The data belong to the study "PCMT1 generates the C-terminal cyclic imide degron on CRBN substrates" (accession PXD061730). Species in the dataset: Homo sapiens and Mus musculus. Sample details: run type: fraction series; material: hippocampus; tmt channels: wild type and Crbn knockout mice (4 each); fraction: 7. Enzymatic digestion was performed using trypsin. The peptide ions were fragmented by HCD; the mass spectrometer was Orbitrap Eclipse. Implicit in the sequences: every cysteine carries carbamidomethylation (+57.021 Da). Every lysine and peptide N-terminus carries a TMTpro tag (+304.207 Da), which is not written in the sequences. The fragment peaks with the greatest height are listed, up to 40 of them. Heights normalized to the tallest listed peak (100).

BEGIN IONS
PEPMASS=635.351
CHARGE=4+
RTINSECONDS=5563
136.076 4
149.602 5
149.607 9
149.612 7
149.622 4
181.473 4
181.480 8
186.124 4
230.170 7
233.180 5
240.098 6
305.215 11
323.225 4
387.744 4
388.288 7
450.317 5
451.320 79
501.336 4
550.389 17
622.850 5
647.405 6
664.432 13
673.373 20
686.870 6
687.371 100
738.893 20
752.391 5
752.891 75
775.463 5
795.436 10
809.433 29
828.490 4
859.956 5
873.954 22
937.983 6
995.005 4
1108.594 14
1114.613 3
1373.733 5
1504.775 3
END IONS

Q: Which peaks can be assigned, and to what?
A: {"y1": 451.320, "y2": 550.389, "y3": 664.432, "b2": 501.336, "b9++": 622.850, "b10": 1373.733, "b10++": 687.371, "b11": 1504.775, "b11++": 752.891, "b12++": 809.433, "b13++": 873.954, "b14++": 937.983, "b15++": 995.005, "y3-NH3": 647.405, "y4-NH3": 775.463, "b5-NH3": 828.490, "cleaved tag": 305.215}

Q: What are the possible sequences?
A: PVTSRPQSSEMLEQNVK (confidence 99%)

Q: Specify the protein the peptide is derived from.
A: NADH dehydrogenase (Ubiquinone) flavoprotein 3 (Ndufv3, Q91WP8, Mus musculus), residues 247 to 263.

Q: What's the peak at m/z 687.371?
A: The peak at m/z 687.371 comes from b10++, that is, the first 10 residues (PVTSRPQSSE), charge 2+.

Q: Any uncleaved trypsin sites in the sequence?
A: The peptide contains none.

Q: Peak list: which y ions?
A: y1, y2 and y3.